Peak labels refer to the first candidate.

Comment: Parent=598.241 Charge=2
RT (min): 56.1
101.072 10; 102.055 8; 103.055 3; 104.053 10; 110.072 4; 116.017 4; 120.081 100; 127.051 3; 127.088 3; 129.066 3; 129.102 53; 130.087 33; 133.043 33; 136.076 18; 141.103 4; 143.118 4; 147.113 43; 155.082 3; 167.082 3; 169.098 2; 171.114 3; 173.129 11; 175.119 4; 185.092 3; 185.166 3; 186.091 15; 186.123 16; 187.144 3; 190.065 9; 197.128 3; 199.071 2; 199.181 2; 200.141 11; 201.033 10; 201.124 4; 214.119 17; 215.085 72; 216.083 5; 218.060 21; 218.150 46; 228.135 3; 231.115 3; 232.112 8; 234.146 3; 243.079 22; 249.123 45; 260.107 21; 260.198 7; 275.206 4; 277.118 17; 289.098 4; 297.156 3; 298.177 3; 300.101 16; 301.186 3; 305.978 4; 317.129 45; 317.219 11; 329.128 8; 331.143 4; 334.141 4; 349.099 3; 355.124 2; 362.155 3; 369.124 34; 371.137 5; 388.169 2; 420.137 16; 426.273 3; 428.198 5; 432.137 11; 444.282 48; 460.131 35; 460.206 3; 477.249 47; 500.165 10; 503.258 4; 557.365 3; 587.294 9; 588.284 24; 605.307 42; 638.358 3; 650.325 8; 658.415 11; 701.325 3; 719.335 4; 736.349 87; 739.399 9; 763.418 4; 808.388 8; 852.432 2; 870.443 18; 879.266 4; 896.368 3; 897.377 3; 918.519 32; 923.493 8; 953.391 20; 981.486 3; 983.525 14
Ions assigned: 736.349 y_6, 215.085 a_2, 129.102 y_1-H2O, 477.249 y_4, 218.150 y_2, 317.129 internal VGC[Carbamidomethyl], 147.113 y_1, 605.307 y_5, 460.131 b_4, 133.043 imm(C(cam)), 130.087 y_1-NH3, 588.284 y_5-NH3, 243.079 b_2, 300.101 b_3, 420.137 internal C[Carbamidomethyl]MQ, 317.219 y_3, 432.137 a_4, 200.141 y_2-H2O, 104.053 imm(M), 101.072 imm(Q), 331.143 internal C[Carbamidomethyl]VA, 201.124 y_2-NH3, 879.266 b_7, 116.017 a_1, 349.099 internal GC[Carbamidomethyl]M
Ranking:
1. C[Pyro-carbamidomethyl]VGC[Carbamidomethyl]MQC[Carbamidomethyl]VAK - 0.75
Precursor neutral mass: 1194.467 Da

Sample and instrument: The sample was obtained from Clostridioides difficile 630. Protease: trypsin. Instrument and fragmentation method: Q Exactive HF, HCD.